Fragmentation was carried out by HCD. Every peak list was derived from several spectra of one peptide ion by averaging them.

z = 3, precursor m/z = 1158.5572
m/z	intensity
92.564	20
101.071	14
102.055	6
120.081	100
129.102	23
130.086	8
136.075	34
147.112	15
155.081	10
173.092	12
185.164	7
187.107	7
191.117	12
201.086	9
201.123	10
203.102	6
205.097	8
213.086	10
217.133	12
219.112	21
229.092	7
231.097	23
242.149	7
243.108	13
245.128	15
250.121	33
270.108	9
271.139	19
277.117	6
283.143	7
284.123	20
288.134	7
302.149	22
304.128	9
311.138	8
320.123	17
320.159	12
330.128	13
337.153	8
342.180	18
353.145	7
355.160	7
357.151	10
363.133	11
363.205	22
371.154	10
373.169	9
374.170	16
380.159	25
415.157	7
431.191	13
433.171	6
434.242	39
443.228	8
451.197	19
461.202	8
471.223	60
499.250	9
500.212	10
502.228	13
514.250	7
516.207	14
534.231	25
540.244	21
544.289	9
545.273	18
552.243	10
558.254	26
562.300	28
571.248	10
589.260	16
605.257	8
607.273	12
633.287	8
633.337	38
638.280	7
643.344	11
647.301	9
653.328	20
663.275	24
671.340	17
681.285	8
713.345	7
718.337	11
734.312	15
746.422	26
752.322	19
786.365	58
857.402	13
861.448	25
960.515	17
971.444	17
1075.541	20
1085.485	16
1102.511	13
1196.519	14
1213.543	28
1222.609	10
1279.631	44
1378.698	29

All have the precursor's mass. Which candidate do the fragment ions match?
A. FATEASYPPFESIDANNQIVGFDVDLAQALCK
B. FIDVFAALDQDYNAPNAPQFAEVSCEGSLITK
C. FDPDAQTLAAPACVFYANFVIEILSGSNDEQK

Answer: A

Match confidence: 99%
Peak identities: immonium Q 101.071, immonium E 102.055, immonium F 120.081, y1-H2O 129.102, y1-NH3 130.086, immonium Y 136.075, y1 147.112, a2 191.117, b2 219.112, y2 250.121, internal-AQA 271.139, internal-ALC 288.134, b3-H2O 302.149, internal-GFD 320.123, b3 320.159, internal-DVD 330.128, internal-PPF 342.180, internal-NNQ 357.151, y3 363.205, internal-ATEA 373.169, internal-PFE 374.170, internal-DANN 415.157, b4-H2O 431.191, y4 434.242, internal-PFES 461.202, internal-PPFE 471.223, b5-H2O 502.228, y5-NH3 545.273, internal-PPFES 558.254, y5 562.300, b6-H2O 589.260, b6 607.273, y6 633.337, internal-PPFESI 671.340, y7 746.422, b7-H2O 752.322, y8 861.448, y9 960.515, y10 1075.541, y11 1222.609, y12 1279.631, y13 1378.698